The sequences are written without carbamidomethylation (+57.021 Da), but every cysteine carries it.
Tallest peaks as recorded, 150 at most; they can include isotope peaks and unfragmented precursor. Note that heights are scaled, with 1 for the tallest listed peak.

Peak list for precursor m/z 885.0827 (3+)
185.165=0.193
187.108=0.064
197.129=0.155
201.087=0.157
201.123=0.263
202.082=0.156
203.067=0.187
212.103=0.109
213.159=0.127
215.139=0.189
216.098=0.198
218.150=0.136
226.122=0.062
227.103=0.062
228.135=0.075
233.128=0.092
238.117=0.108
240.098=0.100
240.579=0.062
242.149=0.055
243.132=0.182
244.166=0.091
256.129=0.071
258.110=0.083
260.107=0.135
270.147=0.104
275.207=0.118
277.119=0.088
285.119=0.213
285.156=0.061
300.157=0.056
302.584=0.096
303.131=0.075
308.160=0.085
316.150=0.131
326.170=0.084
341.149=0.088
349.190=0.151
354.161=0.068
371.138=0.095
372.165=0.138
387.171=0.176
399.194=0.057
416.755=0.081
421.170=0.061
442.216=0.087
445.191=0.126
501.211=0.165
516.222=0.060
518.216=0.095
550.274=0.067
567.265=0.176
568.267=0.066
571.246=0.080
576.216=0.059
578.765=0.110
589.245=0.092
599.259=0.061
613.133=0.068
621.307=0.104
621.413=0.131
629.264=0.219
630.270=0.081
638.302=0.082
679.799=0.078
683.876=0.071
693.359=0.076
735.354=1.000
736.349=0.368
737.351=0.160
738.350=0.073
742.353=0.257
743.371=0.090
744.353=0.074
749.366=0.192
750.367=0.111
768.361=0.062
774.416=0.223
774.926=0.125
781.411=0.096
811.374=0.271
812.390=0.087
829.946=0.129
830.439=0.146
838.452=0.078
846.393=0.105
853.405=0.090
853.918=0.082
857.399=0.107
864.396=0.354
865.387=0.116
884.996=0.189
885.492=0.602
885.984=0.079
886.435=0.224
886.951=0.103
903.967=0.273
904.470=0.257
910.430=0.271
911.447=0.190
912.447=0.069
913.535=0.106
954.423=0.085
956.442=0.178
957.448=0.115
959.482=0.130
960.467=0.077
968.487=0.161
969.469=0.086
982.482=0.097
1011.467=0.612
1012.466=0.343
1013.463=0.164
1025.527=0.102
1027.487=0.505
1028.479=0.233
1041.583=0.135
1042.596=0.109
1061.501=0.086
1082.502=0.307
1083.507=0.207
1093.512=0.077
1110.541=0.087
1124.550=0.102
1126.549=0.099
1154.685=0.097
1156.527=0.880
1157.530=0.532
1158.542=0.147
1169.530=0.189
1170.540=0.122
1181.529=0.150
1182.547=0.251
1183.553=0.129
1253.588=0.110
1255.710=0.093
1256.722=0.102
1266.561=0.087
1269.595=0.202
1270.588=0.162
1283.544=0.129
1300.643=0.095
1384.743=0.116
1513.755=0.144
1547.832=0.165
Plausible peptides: {"AYHEQLS[Formyl]VAEITNSAFEPASMMAK": "65%"}
Observed mass: 2652.226 Da
Marked peaks: y2-NH3 at 201.123; y2 at 218.150; int PAS-H2O at 238.117; int PAS at 256.129; int TNS-H2O at 285.119; int VAE at 300.157; int TNS at 303.131; y3 at 349.190; b3-H2O at 354.161; b3 at 372.165; int PASM at 387.171; b4 at 501.211; y5 at 567.265; y5 iso1 at 568.267; b10^2 at 578.765; int PASMMA at 589.245; b5 at 629.264; b5 iso1 at 630.270; y6 at 638.302; y7 at 735.354; b6 at 742.353; y14^2 at 749.366; y8-H2O at 846.393; y8 at 864.396; b8 at 956.442; b8 iso1 at 957.448; y9 at 1011.467; y9 iso1 at 1012.466; y9 iso2 at 1013.463; b9 at 1027.487; y10 at 1082.502; y10 iso1 at 1083.507; b10 at 1156.527; b10 iso1 at 1157.530; b10 iso2 at 1158.542; y11 at 1169.530; y11 iso1 at 1170.540; y12-NH3 at 1266.561; b11 at 1269.595; b11 iso1 at 1270.588

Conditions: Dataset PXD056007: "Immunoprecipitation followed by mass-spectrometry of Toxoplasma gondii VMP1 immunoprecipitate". The sample comes from Toxoplasma gondii RH. Tachyzoites lysed in NP-40 buffer; anti-HA immunoprecipitation with protein A/G magnetic beads; short SDS-PAGE, in-gel trypsin digestion; LC-MS/MS on Q Exactive HF with HCD fragmentation. Sample conditions: strain: RH TIR1; material: tachyzoites grown in human foreskin fibroblasts; genotype: parental (RHTIR1); treatment: no auxin (IAA); time: 48 h post-infection; extract: anti-HA immunoprecipitate. The digest was prepared with trypsin. MS2 spectra: HCD, acquired on Q Exactive HF.